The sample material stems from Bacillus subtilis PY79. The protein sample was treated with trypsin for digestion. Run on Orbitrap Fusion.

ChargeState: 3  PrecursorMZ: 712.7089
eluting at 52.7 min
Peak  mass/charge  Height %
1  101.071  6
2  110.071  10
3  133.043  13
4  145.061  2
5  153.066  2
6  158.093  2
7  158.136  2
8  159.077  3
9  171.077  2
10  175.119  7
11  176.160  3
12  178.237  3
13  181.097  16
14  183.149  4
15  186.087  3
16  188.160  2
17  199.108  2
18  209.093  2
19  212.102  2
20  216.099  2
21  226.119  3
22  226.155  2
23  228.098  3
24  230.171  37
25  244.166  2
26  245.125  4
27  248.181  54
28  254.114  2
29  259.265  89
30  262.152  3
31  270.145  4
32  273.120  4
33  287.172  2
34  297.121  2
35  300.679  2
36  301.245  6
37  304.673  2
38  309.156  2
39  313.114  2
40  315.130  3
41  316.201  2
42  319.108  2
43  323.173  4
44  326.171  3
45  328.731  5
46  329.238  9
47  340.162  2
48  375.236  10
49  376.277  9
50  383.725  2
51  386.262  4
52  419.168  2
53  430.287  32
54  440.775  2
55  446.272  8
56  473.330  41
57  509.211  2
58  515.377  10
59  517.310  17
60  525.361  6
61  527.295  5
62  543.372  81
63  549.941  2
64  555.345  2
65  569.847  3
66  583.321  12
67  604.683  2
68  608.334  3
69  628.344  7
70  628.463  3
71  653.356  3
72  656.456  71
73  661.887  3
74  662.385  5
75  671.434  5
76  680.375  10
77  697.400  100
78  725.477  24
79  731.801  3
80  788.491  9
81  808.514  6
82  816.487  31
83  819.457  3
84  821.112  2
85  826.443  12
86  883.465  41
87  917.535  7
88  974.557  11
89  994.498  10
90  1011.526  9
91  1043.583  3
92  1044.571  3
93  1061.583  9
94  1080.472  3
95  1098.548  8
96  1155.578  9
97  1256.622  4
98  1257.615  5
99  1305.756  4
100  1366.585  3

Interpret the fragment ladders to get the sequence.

The neutral mass is 2135.105 Da for the 3+ precursor at m/z 712.7089.

Stepping through the y ions from the C-terminus, beginning from water plus a proton (19.018):
y1 175.119: +156.101 = R
y2 262.152: +87.033 = S
y3 375.236: +113.084 = L/I
y4 446.272: +71.036 = A
y5 517.310: +71.038 = A
Gap between the last y ion and the whole peptide (MH+): 1618.80 = unidentified residues

The b ladder begins at 1.007 (a proton) and is read from the N-terminus:
b1 329.238: +328.231 = V with the terminal +229.16
b2 430.287: +101.049 = T
b3 543.372: +113.085 = L/I
b4 656.456: +113.084 = L/I
b5 816.487: +160.031 = C(+57.02)
b6 917.535: +101.048 = T
b7 974.557: +57.022 = G
b8 1061.583: +87.026 = S

Joining the ladders at b 1061.583 and y 517.310: 558.23 = unidentified residues

From these steps alone: (tmt)-VTLLC(cam)TGS(558.23 Da)AALSR. Read L as L or I.

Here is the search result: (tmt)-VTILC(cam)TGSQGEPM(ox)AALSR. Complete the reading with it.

The gap of 558.23 is QGEPM(ox), calculated 558.211.
The whole peptide comes to 2135.092 Da, against 2135.105 measured.

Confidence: good, 90%
Identified fragments: 101.071 imm Q, 133.043 imm C(cam), 158.093 y1-NH3, 175.119 y1, 230.171 intact tag, 245.125 y2-NH3, 262.152 y2, 273.120 int(GSQ), 297.121 int(QGE-H2O), 301.245 a1, 315.130 int(QGE), 319.108 int(C(cam)TG), 329.238 b1, 375.236 y3, 430.287 b2, 446.272 y4, 515.377 a3, 517.310 y5, 525.361 b3-H2O, 543.372 b3, 628.463 a4, 656.456 b4, 697.400 y7-CH4SO, 788.491 a5, 816.487 b5, 826.443 y8-CH4SO, 883.465 y9-CH4SO, 917.535 b6, 974.557 b7, 1011.526 y10-CH4SO, 1043.583 b8-H2O, 1061.583 b8, 1155.578 y12-CH4SO, 1256.622 y13-CH4SO, 1257.615 y13-CH4SO iso1